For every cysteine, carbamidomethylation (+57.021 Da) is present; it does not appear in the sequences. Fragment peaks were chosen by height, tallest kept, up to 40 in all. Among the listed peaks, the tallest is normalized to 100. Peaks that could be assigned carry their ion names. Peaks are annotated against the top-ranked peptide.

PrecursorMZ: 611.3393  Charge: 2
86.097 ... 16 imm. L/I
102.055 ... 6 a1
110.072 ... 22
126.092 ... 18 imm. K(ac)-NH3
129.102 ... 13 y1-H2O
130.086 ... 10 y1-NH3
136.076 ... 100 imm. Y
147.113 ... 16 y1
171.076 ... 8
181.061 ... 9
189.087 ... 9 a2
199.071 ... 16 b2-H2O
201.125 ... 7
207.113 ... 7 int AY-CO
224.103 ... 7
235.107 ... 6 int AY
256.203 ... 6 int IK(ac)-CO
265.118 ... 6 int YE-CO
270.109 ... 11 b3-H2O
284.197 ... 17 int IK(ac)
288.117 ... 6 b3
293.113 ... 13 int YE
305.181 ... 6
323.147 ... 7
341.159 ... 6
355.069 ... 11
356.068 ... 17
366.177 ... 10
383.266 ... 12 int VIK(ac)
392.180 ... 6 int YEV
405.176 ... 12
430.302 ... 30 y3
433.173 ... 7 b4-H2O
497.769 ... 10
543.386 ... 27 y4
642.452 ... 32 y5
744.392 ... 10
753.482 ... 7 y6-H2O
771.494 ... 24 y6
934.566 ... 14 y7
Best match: ESAYEVIK(ac)LK - 99%
Modifications: acetylation on K8
Error: -1.0 ppm
Bond coverage: 6 of 9
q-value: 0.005
Measured neutral mass: 1220.664 Da
Cleavage: one end was not made by the enzyme
Order taken from the database: E1-A3, K8-L9

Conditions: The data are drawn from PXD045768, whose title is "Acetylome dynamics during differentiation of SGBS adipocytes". The sample analysed here came from Homo sapiens. Conditions of this sample: strain: SGBS; material: differentiating adipocytes (cells); treatment: adipogenic differentiation; extract: acetyl-lysine immunoaffinity enriched peptides. The proteins were cleaved with trypsin. Instrument: Q Exactive HF.